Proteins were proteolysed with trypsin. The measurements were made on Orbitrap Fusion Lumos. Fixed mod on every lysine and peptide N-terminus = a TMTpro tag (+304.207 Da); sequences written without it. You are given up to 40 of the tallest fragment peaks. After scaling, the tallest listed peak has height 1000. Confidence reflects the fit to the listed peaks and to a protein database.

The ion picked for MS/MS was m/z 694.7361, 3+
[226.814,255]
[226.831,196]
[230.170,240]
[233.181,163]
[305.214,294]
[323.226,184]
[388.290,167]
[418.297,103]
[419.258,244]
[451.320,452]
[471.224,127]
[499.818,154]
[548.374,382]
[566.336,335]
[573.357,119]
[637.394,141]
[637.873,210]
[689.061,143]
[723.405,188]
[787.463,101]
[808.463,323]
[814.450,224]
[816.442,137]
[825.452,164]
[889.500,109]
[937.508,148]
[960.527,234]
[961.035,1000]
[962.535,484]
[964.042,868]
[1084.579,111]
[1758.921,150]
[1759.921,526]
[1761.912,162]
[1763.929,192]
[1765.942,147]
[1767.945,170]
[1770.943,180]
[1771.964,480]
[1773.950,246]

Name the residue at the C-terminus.
It is lysine (K).

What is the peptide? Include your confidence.
NFKFEGNWK
Certainty: 99%
Not ruled out: none

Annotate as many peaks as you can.
tag ion = 305.21; b1 = 419.26; y1 = 451.32; b3^2+ = 499.82; b4^2+ = 573.36; y2 = 637.39; b5^2+ = 637.87; p-NH3^3+ = 689.06; b7^2+ = 723.41; y4 = 808.46; b8^2+ = 816.44; y5 = 937.51; y6 = 1084.58

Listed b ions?
b1, b3, b4, b5, b7 and b8.

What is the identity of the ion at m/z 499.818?
The peak at m/z 499.818 is assigned to b3^2+, which represents the first 3 residues (NFK), charge 2+.